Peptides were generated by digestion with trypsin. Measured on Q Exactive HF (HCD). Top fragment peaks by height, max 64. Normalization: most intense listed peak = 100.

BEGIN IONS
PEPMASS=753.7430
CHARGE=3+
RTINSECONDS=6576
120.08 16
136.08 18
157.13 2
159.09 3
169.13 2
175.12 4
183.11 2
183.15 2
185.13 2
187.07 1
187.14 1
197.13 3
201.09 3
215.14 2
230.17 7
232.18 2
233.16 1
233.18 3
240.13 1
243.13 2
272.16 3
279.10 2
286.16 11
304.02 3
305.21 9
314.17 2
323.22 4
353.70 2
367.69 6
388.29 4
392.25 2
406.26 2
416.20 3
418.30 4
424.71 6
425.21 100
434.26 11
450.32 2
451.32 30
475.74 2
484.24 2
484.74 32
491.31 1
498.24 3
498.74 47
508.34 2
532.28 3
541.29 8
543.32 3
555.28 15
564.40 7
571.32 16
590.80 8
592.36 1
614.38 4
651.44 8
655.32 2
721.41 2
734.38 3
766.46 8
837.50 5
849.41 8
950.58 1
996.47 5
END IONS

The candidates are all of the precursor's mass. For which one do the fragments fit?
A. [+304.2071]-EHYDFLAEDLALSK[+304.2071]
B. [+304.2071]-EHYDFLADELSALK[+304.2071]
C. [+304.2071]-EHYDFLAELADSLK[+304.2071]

Selected: C, [+304.2071]-EHYDFLAELADSLK[+304.2071].

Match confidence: near certain, 99%
Labelled peaks:
- 451.32: y1 +K[+304.2071]
- 564.40: y2 +L
- 651.44: y3 +S
- 766.46: y4 +D
- 837.50: y5 +A
- 950.58: y6 +L
- 434.26: b1 +[+304.2071]-E
- 571.32: b2 +H
- 286.16: b2²⁺
- 734.38: b3 +Y
- 367.69: b3²⁺
- 849.41: b4 +D
- 425.21: b4²⁺
- 996.47: b5 +F
- 498.74: b5²⁺
- 555.28: b6²⁺ +L
- 590.80: b7²⁺ +A
- 655.32: b8²⁺ +E
- 416.20: b4-H2O²⁺
- 406.26: a1
- 543.32: a2
- 157.13: internal-LA-CO
- 185.13: internal-LA
- 187.07: internal-AD
- 201.09: internal-AE
- 215.14: internal-EL-CO
- 243.13: internal-EL
- 279.10: internal-YD
- 314.17: internal-LAE
- 120.08: F immonium
- 136.08: Y immonium
- 305.21: whole tag